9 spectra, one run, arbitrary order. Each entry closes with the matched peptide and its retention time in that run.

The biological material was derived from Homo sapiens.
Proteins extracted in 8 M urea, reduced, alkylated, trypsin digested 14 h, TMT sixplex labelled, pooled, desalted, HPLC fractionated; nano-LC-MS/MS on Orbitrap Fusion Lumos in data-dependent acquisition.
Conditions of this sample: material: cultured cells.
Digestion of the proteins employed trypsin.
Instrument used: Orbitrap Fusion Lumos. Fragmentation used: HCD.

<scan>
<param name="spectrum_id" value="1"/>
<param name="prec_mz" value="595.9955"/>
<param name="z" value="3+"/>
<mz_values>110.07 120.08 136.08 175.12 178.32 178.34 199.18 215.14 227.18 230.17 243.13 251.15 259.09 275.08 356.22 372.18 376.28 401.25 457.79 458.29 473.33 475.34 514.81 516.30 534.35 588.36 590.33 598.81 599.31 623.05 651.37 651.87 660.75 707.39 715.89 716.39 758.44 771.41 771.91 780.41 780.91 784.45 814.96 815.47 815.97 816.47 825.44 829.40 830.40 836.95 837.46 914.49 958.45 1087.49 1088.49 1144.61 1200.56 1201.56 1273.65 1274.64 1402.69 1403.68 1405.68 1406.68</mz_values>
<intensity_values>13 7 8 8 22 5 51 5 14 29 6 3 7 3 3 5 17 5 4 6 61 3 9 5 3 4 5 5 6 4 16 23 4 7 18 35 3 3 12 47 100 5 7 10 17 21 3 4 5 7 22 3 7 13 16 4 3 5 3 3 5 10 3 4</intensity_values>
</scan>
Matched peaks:
y2: 473.33
a2: 199.18
y11^2: 780.41
whole tag: 230.17
y9^2 isotope: 651.87
y10^2: 715.89
y1: 376.28
y9^2: 651.37
b2: 227.18
y7^2: 514.81
y12^2: 836.95
precursor-17^3: 590.33
y5^2: 401.25
y5-17: 784.45
int LEE: 372.18
y6^2: 457.79
y3: 588.36
b3: 356.22
y11-18^2: 771.41
ID: LLEEIC(+57.02)NLGRDPK(+229.16), 99%
Retention time: 52.6 min

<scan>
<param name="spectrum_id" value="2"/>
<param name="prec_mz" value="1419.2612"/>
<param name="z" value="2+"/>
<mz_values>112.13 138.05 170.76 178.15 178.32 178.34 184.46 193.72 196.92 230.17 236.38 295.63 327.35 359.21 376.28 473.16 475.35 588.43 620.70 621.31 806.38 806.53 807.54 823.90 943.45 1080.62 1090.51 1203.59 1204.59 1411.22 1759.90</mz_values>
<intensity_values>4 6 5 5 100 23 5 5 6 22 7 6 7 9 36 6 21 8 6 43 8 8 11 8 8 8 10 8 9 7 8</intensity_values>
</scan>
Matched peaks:
b3: 621.31
y1: 376.28
whole tag: 230.17
y2: 475.35
b7: 1090.51
b1: 359.21
b8 isotope: 1204.59
y3: 588.43
b8: 1203.59
b5: 806.38
y5: 806.53
b6: 943.45
ID: (+229.16)-EFN(+0.98)GQHFILEEAITGDFALVK(+229.16), 98%
Retention time: 103.9 min

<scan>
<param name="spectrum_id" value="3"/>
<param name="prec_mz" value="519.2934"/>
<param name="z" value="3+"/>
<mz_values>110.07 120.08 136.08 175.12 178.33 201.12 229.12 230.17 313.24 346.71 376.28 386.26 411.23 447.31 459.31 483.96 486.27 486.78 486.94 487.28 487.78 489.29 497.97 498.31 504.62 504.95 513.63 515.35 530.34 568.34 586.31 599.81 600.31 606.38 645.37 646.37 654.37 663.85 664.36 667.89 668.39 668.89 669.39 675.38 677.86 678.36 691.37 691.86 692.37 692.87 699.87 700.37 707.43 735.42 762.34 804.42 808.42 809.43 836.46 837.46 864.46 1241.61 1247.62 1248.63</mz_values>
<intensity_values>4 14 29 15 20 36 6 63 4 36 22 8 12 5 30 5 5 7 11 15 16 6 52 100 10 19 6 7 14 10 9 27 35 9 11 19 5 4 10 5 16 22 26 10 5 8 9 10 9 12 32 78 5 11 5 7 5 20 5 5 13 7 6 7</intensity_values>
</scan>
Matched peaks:
whole tag: 230.17
y3^2: 346.71
b2: 459.31
y1: 376.28
Imm-F: 120.08
b5: 864.46
y4^2: 411.23
b4: 735.42
y3-17: 675.38
b3: 606.38
y2-17: 515.35
y4-17: 804.42
precursor-17^3: 513.63
a5: 836.46
a4: 707.43
ID: TK(+229.16)FEEC(+57.02)RK(+229.16), 98%
Retention time: 22.0 min

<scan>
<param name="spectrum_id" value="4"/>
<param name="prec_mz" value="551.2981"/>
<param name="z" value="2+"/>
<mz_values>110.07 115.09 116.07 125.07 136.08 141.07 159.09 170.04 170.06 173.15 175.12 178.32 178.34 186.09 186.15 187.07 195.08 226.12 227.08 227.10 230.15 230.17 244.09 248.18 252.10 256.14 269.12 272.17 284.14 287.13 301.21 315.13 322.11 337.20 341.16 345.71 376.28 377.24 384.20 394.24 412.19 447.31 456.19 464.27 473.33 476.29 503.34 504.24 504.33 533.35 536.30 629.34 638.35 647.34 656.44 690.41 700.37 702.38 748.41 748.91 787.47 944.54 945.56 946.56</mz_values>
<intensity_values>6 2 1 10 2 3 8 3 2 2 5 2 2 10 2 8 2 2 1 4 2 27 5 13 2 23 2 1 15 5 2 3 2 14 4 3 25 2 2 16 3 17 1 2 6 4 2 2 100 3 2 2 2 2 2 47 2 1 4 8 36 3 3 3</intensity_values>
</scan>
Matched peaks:
y3: 504.33
y4: 690.41
y5: 787.47
whole tag: 230.17
y1: 376.28
int PW-28: 256.14
y2: 447.31
y5^2: 394.24
int PW: 284.14
y4-17^2: 337.20
b3: 186.09
int GE: 187.07
Imm-W: 159.09
a4: 287.13
int GGE: 244.09
int EP: 227.10
int PWG: 341.16
b4: 315.13
y4^2: 345.71
ID: AGGEPWGAK(+229.16), 99%
Retention time: 30.6 min

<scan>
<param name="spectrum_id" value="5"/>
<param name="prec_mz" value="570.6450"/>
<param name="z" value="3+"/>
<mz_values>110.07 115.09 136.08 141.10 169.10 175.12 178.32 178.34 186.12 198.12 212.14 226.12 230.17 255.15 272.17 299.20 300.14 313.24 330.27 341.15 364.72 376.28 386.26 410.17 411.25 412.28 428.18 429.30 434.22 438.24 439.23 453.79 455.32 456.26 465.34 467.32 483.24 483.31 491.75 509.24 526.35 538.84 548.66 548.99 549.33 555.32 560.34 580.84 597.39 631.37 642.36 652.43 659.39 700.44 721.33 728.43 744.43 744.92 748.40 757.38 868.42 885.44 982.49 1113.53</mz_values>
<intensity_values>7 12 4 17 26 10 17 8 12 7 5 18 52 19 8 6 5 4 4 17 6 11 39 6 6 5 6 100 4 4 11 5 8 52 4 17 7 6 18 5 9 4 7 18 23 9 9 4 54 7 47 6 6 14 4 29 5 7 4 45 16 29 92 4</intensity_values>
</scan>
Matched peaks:
b2: 429.30
y9: 982.49
b4: 597.39
y4: 456.26
whole tag: 230.17
y6: 642.36
y7: 757.38
y8: 885.44
b5: 728.43
int PA: 169.10
y2-17: 255.15
int PQ: 226.12
y9^2: 491.75
int PA-28: 141.10
int PQD: 341.15
y8-17: 868.42
a5: 700.44
y4-17: 439.23
y1: 175.12
y5: 555.32
b3: 526.35
y2: 272.17
int K(+229.16)P: 455.32
y9-17^2: 483.24
int PQ-28: 198.12
int PQDS: 428.18
b4^2: 299.20
b5^2: 364.72
int PAM: 300.14
b2-17: 412.28
y10: 1113.53
y8-18^2: 434.22
y4-18: 438.24
ID: AK(+229.16)PAMPQDSVPSPR, 99%
Retention time: 31.9 min

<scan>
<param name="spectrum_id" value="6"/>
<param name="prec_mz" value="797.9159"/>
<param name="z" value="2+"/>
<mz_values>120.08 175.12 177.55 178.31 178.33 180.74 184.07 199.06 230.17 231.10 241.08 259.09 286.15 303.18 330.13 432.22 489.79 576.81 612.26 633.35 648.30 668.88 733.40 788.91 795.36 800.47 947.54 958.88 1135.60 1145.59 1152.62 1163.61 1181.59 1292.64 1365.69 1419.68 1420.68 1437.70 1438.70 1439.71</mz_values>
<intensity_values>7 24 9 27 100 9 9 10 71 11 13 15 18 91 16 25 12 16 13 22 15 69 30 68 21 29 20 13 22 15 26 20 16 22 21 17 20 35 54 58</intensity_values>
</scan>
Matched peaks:
y2: 303.18
whole tag: 230.17
y9^2: 668.88
precursor-18^2: 788.91
y10^2: 733.40
b5: 800.47
y7: 1152.62
y3: 432.22
y1: 175.12
y7-17: 1135.60
b9: 1292.64
y8^2: 633.35
y6: 795.36
b6: 947.54
b8: 1163.61
y2-17: 286.15
y7^2: 576.81
b3: 330.13
y5: 648.30
b2: 259.09
b8-18: 1145.59
b2-18: 241.08
a2: 231.10
Imm-F: 120.08
ID: EEAIK(+229.16)FSEEQR, 99%
Retention time: 29.3 min

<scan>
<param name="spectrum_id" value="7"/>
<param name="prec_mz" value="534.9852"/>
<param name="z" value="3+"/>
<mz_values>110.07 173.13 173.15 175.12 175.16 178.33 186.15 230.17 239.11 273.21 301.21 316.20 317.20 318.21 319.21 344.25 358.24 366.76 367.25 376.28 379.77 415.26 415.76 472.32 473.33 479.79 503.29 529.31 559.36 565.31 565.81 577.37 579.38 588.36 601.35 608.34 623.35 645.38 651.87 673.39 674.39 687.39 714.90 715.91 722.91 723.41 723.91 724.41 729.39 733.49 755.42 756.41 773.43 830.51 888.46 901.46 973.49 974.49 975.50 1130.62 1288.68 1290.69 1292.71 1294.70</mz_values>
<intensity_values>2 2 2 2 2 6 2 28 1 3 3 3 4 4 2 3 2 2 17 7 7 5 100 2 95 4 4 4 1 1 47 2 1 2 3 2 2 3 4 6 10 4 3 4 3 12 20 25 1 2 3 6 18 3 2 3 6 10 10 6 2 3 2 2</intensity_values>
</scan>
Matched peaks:
b4^2: 415.76
y2: 473.33
b7^2: 565.81
whole tag: 230.17
y5: 773.43
y1: 376.28
y5-17: 756.41
b7: 1130.62
y8^2: 651.87
b5^2: 479.79
precursor-17^3: 529.31
b1: 301.21
b4: 830.51
int K(+229.16)N(+0.98)Q: 601.35
a1: 273.21
y5-18: 755.42
y4: 645.38
b3^2: 358.24
y6: 888.46
y3: 588.36
ID: (+229.16)-AGK(+229.16)N(+0.98)QGDPK(+229.16), 99%
Retention time: 24.6 min

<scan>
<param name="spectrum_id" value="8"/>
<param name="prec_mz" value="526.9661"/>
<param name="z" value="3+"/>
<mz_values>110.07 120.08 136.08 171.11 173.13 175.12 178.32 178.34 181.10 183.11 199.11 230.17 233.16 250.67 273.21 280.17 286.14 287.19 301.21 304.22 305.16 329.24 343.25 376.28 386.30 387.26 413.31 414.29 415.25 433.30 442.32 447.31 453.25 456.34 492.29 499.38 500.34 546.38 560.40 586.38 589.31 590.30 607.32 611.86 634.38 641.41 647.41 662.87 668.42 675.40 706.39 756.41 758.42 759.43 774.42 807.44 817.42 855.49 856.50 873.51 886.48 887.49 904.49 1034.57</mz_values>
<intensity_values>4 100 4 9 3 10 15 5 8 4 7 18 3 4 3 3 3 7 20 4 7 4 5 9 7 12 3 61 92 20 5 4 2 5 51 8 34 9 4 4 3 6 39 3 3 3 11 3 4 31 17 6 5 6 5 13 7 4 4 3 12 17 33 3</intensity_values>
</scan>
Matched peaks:
Imm-F: 120.08
b2: 415.25
y4: 492.29
y5: 607.32
a3: 500.34
y8: 904.49
b4: 675.40
whole tag: 230.17
y6: 706.39
y7: 807.44
a2: 387.26
y8-18: 886.48
a4: 647.41
y1: 175.12
int GL: 171.11
int PT-18: 181.10
b1: 287.19
int PT: 199.11
y2-17: 305.16
y5-17: 590.30
b6-18 isotope: 856.50
b6-18: 855.49
int N(+0.98)GL: 286.14
b6: 873.51
ID: (+229.16)-GQIFPTVN(+0.98)GLFR, 99%
Retention time: 82.1 min

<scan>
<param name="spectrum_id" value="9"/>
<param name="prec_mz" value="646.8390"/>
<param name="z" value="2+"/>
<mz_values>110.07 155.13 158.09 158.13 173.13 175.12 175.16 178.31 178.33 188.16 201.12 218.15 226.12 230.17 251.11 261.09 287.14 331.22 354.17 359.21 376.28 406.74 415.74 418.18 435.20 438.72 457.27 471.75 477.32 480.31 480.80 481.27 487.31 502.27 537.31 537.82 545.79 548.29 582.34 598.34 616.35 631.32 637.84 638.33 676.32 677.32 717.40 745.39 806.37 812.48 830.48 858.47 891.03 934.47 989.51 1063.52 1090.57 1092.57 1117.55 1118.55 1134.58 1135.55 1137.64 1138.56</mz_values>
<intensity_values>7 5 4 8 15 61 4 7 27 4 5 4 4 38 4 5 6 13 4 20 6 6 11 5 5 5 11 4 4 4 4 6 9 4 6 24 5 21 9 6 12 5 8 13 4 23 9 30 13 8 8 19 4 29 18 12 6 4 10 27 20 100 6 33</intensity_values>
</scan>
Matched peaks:
y1: 175.12
whole tag: 230.17
b4: 745.39
b7: 1118.55
y5: 677.32
y4: 548.29
b5: 858.47
b6: 989.51
precursor-17^2: 638.33
y6: 806.37
b3: 616.35
b2: 487.31
a4: 717.40
precursor-18^2: 637.84
a5: 830.48
b3-18: 598.34
y2-17: 287.14
y3-17: 418.18
y3: 435.20
y1-17: 158.09
ID: EK(+229.16)EELMER, 99%
Retention time: 22.4 min